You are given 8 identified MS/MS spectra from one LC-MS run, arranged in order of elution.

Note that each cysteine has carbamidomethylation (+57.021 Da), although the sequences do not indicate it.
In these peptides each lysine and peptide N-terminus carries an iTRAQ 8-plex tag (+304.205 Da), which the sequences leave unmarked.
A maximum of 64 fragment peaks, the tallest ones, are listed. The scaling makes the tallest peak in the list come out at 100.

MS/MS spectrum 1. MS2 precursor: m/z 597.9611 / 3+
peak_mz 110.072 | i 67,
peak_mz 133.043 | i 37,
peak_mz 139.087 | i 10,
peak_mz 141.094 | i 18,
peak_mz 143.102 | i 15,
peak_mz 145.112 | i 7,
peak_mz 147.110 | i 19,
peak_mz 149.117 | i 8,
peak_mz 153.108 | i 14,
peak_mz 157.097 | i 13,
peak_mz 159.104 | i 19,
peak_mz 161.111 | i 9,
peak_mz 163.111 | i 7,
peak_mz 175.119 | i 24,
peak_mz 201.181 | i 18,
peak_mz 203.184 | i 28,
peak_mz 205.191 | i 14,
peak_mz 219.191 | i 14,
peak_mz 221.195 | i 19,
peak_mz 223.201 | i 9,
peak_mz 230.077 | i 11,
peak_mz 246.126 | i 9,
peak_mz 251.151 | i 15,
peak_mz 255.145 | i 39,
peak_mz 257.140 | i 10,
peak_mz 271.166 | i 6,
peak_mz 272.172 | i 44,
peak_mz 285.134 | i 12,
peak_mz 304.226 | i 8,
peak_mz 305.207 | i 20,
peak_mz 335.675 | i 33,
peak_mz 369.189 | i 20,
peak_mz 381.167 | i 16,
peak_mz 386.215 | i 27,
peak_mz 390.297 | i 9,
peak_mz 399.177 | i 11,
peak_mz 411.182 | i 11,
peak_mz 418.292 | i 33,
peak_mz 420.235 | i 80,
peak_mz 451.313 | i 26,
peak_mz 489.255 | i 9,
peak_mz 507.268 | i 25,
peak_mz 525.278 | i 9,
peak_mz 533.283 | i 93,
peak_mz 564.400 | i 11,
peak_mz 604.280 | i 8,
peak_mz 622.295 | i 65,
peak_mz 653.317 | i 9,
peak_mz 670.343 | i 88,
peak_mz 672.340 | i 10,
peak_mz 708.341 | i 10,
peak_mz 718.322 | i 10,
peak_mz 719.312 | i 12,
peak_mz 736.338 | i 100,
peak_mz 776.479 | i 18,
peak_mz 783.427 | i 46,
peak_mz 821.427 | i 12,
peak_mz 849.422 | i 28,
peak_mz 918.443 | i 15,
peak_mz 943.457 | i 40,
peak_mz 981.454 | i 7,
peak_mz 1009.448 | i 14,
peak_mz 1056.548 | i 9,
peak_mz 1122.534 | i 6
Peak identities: 175.119 = y_1+ +R; 272.172 = y_2+ +P; 386.215 = y_3+ +N; 533.283 = y_4+ +F; 670.343 = y_5+ +H; 335.675 = y_5++; 783.427 = y_6+ +L; 943.457 = y_7+ +C; 1056.548 = y_8+ +L; 420.235 = b_1+ +D; 507.268 = b_2+ +S; 622.295 = b_3+ +N[+0.9840]; 736.338 = b_4+ +N; 849.422 = b_5+ +L; 1009.448 = b_6+ +C; 1122.534 = b_7+ +L; 255.145 = y_2-NH3+; 369.189 = y_3-NH3+; 653.317 = y_5-NH3+; 489.255 = b_2-H2O+; 604.280 = b_3-H2O+; 718.322 = b_4-H2O+; 719.312 = b_4-NH3+; 821.427 = a_5+; 230.077 = int. N[+0.9840]N; 251.151 = int. LH; 257.140 = int. HF-CO; 285.134 = int. HF; 399.177 = int. HFN; 411.182 = int. CLH; 110.072 = imm H; 133.043 = imm C(cam)
Sequence: DSN[+0.9840]NLCLHFNPR
P(correct): 0.98

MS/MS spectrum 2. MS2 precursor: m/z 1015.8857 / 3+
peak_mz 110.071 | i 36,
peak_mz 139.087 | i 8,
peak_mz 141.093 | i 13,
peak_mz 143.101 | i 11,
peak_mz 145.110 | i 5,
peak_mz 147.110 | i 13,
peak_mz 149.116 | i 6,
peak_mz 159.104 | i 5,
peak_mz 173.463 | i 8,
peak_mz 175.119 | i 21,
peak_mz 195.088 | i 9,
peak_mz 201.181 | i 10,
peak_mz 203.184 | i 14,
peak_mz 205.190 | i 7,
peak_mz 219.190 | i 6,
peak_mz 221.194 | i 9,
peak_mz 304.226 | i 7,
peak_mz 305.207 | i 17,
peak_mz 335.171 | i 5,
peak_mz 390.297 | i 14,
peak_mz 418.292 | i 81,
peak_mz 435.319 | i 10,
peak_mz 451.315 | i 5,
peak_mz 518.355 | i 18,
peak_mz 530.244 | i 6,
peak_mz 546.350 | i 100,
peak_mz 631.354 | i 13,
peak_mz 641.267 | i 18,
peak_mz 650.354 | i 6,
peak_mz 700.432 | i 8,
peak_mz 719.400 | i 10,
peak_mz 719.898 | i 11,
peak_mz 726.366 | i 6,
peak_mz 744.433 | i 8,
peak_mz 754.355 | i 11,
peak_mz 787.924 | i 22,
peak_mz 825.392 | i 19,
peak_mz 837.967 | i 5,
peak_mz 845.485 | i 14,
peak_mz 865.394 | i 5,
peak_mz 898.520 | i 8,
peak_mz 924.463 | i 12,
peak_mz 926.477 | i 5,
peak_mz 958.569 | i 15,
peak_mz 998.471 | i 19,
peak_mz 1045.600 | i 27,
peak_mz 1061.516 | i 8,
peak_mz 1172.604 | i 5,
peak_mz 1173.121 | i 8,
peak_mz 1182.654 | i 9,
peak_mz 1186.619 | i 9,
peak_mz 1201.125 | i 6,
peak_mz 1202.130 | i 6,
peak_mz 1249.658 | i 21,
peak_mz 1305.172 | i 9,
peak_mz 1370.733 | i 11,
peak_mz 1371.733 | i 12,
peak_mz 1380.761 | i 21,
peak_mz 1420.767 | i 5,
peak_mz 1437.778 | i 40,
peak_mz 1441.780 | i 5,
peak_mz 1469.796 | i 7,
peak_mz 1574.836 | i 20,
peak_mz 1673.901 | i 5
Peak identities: 175.119 = y_1+ +R; 631.354 = y_5+; 744.433 = y_6+ +L; 845.485 = y_7+ +T; 958.569 = y_8+ +L; 1045.600 = y_9+ +S; 1182.654 = y_10+ +H; 1380.761 = y_12+ +PT; 1437.778 = y_13+ +G; 719.400 = y_13++; 1574.836 = y_14+ +H; 787.924 = y_14++; 1673.901 = y_15+ +V; 1172.604 = y_21++; 1201.125 = y_22++ +G; 1249.658 = y_23++ +P; 418.292 = b_1+ +L; 546.350 = b_2+ +Q; 700.432 = b_4+ +PG; 898.520 = b_6+ +PT; 1186.619 = b_8+ +CQ; 1370.733 = b_10+ +LA; 1469.796 = b_11+ +V; 1420.767 = y_13-NH3+; 1305.172 = y_24-NH3++; 390.297 = a_1+; 518.355 = a_2+; 195.088 = int. HG; 641.267 = int. PGPTCQ; 110.071 = imm H; 719.898 = y_13++ 13C; 1371.733 = b_10+ 13C
Sequence: LQPGPTCQLAVHGPTHSLTLSQLQR selected as M+2
P(correct): 0.99

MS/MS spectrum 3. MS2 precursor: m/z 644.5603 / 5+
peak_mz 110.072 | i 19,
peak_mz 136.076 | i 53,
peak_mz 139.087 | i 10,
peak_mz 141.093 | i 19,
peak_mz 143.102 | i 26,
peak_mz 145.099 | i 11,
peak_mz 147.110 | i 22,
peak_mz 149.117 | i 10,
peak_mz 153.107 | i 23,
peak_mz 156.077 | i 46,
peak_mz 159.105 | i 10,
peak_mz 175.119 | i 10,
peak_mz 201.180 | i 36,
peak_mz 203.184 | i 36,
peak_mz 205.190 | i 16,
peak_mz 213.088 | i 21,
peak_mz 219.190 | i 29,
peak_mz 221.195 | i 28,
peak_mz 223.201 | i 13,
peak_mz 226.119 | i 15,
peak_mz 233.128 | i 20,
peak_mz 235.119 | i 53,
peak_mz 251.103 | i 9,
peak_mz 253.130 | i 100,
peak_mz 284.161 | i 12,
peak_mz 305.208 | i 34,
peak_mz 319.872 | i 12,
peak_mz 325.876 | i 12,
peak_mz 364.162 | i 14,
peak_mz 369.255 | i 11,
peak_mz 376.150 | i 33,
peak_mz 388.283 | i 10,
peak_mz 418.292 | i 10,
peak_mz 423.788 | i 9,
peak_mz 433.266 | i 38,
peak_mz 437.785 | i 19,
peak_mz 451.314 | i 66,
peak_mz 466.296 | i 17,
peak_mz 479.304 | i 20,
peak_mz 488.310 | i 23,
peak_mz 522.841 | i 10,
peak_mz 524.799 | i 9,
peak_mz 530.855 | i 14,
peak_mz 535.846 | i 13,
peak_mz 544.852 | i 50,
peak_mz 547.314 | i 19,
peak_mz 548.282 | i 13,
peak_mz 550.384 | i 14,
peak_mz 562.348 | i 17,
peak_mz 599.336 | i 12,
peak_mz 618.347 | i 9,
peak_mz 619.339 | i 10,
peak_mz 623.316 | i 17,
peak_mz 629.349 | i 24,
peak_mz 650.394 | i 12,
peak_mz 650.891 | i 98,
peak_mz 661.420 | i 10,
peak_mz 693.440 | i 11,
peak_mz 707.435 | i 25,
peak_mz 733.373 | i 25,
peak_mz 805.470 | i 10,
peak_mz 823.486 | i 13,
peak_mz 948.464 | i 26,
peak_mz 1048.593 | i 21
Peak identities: 451.314 = y_1+ +K; 550.384 = y_2+ +V; 823.486 = y_5+ +SGE; 1048.593 = y_7+ +PQ; 524.799 = y_7++; 805.470 = y_9++ +EK; 433.266 = b_1+ +Q; 547.314 = b_2+ +N; 618.347 = b_3+ +A; 733.373 = b_4+ +N[+0.9840]; 948.464 = b_6+ +SQ; 661.420 = y_3-H2O+
Sequence: QNAN[+0.9840]SQLSTLFVEKPQSGEVK selected as M+1
P(correct): 0.85

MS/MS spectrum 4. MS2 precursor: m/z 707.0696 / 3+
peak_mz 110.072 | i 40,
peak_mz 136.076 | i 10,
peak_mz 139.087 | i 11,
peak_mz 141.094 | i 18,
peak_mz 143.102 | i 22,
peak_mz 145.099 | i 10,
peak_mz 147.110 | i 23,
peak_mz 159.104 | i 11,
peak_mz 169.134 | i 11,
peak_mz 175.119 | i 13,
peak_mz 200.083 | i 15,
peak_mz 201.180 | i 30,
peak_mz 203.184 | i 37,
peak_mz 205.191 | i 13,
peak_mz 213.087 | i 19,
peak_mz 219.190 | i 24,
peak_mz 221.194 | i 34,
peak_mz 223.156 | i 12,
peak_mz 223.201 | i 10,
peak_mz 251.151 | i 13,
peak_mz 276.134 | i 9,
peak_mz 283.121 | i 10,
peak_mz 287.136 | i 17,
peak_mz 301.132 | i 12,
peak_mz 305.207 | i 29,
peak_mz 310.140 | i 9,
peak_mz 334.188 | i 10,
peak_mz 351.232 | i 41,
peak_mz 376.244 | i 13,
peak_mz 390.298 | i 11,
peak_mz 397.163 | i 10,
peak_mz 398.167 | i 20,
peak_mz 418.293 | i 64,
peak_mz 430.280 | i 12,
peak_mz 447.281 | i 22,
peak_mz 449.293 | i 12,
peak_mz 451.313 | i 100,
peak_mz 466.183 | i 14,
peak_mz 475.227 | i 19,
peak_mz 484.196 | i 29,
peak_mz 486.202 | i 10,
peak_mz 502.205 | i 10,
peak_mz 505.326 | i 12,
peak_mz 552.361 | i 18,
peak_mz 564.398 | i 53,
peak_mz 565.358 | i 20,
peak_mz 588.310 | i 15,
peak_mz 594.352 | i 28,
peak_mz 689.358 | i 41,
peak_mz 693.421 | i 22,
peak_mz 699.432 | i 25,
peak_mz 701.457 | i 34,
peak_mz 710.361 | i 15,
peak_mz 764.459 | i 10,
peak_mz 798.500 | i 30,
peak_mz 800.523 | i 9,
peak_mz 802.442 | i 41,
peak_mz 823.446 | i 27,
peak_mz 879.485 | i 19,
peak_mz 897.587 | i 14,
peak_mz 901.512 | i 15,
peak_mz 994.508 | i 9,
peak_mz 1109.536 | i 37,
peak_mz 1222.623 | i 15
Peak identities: 451.313 = y_1+ +K; 564.398 = y_2+ +L; 701.457 = y_3+ +H; 351.232 = y_3++; 800.523 = y_4+ +V; 897.587 = y_5+ +P; 449.293 = y_5++; 418.293 = b_1+ +I; 565.358 = b_2+ +F; 693.421 = b_3+ +Q; 764.459 = b_4+ +A; 879.485 = b_5+ +D; 994.508 = b_6+ +N[+0.9840]; 1109.536 = b_7+ +D; 1222.623 = b_8+ +L; 390.298 = a_1+; 334.188 = int. PVH; 110.072 = imm H
Sequence: IFQADN[+0.9840]DLPVHLK
P(correct): 0.99

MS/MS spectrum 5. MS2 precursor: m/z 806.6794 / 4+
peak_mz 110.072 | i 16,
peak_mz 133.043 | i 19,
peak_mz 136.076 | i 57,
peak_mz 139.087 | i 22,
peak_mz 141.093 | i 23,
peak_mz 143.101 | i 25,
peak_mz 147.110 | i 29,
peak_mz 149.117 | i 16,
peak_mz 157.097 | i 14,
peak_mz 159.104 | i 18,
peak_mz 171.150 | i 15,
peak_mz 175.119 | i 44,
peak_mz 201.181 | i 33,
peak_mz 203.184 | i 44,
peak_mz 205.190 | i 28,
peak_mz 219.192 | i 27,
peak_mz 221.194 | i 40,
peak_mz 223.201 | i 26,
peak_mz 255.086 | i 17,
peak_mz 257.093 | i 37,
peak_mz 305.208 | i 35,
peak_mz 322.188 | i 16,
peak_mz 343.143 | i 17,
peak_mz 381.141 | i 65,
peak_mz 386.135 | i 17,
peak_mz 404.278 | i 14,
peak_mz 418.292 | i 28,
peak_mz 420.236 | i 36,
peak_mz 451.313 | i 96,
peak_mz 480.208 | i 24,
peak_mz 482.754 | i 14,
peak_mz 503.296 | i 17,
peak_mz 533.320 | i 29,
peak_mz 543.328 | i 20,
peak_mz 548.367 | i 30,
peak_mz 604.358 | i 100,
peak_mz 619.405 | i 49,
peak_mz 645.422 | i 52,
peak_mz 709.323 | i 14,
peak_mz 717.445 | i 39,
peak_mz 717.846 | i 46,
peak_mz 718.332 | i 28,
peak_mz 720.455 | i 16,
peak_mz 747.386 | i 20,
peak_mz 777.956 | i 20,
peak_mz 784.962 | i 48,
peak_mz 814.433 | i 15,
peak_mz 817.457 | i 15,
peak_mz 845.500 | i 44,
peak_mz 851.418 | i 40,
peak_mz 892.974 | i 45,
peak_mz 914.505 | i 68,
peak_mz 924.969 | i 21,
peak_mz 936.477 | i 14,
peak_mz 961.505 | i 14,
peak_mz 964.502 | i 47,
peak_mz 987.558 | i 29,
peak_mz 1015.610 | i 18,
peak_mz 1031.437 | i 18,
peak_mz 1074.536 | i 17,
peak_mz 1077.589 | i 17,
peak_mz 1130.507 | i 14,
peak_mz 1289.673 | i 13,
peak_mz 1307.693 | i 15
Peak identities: 175.119 = y_1+ +R; 543.328 = y_5+; 747.386 = y_7+ +GM[+15.9949]; 924.969 = y_14++; 420.236 = b_1+ +D; 533.320 = b_2+ +L; 604.358 = b_3+ +A; 717.445 = b_4+ +I; 845.500 = b_5+ +Q; 1015.610 = b_7+ +LG; 892.974 = y_14-CH4SO++
Sequence: DLAIQLGMLDPAEKDEQGM[+15.9949]PVTAR selected as M+1
P(correct): 0.85

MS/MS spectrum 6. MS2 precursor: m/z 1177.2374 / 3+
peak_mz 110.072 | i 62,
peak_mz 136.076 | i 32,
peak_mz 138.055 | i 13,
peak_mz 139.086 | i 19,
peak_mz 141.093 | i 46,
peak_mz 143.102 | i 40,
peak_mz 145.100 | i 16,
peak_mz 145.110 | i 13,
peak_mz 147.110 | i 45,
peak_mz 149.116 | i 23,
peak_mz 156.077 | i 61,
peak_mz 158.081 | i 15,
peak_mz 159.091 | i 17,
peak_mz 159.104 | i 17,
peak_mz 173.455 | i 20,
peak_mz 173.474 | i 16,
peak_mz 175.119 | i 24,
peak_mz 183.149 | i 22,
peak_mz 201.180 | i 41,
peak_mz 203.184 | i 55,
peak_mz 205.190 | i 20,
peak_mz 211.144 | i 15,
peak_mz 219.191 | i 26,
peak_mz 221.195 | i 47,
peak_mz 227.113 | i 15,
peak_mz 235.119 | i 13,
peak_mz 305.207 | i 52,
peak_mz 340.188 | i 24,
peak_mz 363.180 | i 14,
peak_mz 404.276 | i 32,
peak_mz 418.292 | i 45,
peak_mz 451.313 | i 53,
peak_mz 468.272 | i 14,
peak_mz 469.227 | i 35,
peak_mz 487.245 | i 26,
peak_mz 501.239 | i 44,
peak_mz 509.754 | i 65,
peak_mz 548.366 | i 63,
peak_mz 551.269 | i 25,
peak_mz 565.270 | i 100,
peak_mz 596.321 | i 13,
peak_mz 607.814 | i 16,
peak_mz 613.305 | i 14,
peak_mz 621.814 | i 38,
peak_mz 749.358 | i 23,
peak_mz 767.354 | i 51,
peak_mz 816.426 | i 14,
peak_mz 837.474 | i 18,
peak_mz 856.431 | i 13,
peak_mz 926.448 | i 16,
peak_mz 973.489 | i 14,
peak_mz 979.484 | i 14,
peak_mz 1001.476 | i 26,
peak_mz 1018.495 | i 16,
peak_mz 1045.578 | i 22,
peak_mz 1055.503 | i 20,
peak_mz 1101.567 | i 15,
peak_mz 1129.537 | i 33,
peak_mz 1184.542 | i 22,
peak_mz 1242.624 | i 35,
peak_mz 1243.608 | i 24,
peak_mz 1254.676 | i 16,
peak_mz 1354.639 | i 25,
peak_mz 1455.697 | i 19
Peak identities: 175.119 = y_1+ +R; 613.305 = y_4+ +YQF; 926.448 = y_7+ +NAQ; 1055.503 = y_8+ +E; 1184.542 = y_9+ +E; 1354.639 = y_11+ +GL; 1455.697 = y_12+ +T; 767.354 = b_4+; 1001.476 = b_6+ +PH; 501.239 = b_6++; 1129.537 = b_7+ +Q; 565.270 = b_7++; 1242.624 = b_8+ +I; 621.814 = b_8++; 749.358 = b_4-H2O+; 979.484 = b_14-NH3++; 973.489 = a_6+; 340.188 = int. PLE; 363.180 = int. PHQ; 469.227 = int. PLEE; 110.072 = imm H; 136.076 = imm Y
Sequence: CNTSPHQIPLEEYTVTGLEENAQYQFR selected as M+1
P(correct): 0.90

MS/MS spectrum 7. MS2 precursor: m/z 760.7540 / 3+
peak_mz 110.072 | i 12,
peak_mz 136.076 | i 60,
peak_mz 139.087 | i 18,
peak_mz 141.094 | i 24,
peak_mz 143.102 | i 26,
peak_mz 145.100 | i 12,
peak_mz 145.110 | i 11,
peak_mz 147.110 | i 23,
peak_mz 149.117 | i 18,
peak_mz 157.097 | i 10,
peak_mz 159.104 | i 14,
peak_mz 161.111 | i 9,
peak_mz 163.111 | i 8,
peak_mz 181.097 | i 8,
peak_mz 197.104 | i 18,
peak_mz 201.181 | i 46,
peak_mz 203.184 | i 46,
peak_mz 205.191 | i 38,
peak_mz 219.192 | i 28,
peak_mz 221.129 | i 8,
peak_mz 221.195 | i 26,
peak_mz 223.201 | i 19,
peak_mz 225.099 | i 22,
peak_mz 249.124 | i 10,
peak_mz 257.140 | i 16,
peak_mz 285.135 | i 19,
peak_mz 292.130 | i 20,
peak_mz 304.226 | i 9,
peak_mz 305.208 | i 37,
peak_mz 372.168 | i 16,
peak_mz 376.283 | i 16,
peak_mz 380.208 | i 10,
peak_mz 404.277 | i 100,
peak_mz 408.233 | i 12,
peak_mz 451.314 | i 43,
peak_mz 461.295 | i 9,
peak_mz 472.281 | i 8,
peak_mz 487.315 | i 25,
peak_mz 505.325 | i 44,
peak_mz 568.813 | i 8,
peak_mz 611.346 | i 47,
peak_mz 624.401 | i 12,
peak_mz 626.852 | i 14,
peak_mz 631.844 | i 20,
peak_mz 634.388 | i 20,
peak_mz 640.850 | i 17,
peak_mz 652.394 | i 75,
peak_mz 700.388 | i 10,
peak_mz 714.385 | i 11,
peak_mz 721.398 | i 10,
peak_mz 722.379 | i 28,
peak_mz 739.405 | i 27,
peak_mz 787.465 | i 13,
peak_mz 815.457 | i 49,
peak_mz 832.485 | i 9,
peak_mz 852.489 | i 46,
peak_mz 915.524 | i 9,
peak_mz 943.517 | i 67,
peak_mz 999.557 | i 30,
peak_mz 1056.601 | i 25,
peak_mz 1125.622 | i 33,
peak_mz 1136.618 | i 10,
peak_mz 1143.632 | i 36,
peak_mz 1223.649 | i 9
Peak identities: 451.314 = y_1+ +K; 611.346 = y_2+ +C; 739.405 = y_3+ +Q; 852.489 = y_4+ +L; 999.557 = y_5+ +F; 1136.618 = y_6+ +H; 568.813 = y_6++; 1223.649 = y_7+ +S; 404.277 = b_1+ +V; 505.325 = b_2+ +T; 652.394 = b_3+ +F; 815.457 = b_4+ +Y; 943.517 = b_5+ +Q; 1056.601 = b_6+ +L; 1143.632 = b_7+ +S; 640.850 = b_8++ +H; 714.385 = b_9++ +F; 721.398 = y_3-H2O+; 722.379 = y_3-NH3+; 487.315 = b_2-H2O+; 634.388 = b_3-H2O+; 1125.622 = b_7-H2O+; 631.844 = b_8-H2O++; 376.283 = a_1+; 624.401 = a_3+; 787.465 = a_4+; 915.524 = a_5+; 197.104 = int. SH-CO; 221.129 = int. TF-CO; 225.099 = int. SH; 249.124 = int. TF; 257.140 = int. HF-CO; 285.135 = int. HF; 292.130 = int. YQ; 372.168 = int. SHF; 110.072 = imm H; 136.076 = imm Y
Sequence: VTFYQLSHFLQCK selected as M+1
P(correct): 0.99

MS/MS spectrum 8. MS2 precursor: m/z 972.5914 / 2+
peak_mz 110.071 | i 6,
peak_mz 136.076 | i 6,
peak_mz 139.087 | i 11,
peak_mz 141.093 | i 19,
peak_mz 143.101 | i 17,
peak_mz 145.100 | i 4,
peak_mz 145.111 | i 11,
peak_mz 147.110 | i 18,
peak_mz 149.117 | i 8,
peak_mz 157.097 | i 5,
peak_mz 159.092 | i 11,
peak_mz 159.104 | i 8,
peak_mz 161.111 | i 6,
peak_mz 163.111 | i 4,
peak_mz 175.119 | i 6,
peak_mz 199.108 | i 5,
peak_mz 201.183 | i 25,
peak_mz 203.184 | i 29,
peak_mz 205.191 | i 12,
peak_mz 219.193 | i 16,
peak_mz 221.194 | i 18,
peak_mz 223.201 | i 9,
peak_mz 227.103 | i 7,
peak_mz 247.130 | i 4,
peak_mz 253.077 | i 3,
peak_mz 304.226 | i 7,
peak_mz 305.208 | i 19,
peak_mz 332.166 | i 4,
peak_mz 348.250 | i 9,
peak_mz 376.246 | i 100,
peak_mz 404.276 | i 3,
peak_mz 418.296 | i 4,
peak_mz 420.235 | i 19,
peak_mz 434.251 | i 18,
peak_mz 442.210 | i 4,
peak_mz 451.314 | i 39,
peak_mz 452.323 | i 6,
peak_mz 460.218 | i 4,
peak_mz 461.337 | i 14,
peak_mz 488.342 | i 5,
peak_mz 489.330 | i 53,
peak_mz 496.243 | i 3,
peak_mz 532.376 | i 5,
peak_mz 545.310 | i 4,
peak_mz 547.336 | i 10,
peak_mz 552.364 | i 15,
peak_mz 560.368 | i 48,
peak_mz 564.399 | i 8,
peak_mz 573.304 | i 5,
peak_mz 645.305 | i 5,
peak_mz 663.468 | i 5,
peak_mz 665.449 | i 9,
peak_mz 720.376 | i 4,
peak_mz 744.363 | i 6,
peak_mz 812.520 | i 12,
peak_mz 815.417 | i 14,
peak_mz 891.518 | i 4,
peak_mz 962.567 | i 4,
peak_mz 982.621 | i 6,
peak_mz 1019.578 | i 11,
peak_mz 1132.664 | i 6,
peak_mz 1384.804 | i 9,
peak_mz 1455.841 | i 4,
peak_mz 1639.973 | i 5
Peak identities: 451.314 = y_1+ +K; 552.364 = y_2+ +T; 665.449 = y_3+ +L; 812.520 = y_4+ +F; 982.621 = y_6+ +GI; 1384.804 = y_10+; 1455.841 = y_11+ +A; 376.246 = b_1+ +A; 489.330 = b_2+ +I; 560.368 = b_3+ +A; 891.518 = b_6+ +PSF; 962.567 = b_7+ +A; 1019.578 = b_8+ +G; 1132.664 = b_9+ +I; 348.250 = a_1+; 461.337 = a_2+; 532.376 = a_3+; 460.218 = int. PSFAG; 573.304 = int. PSFAGI
Sequence: AIAPSFAGIFLTK
P(correct): 0.99

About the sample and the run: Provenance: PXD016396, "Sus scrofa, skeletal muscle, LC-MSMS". Sample: Sus scrofa domesticus. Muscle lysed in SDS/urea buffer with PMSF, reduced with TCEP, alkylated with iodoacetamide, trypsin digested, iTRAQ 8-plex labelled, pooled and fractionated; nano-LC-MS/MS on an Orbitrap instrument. The sample: run type: fraction series; strain: Duroc x Landrace x Large White crossbred; material: longissimus dorsi skeletal muscle; multiplexed diets: control (1.31% lysine), lysine deficiency (0.83% lysine), lysine rescue, pooled reference; fraction: 14. The protein sample was treated with trypsin for digestion. The spectra come from Orbitrap Fusion, and fragmentation was by HCD.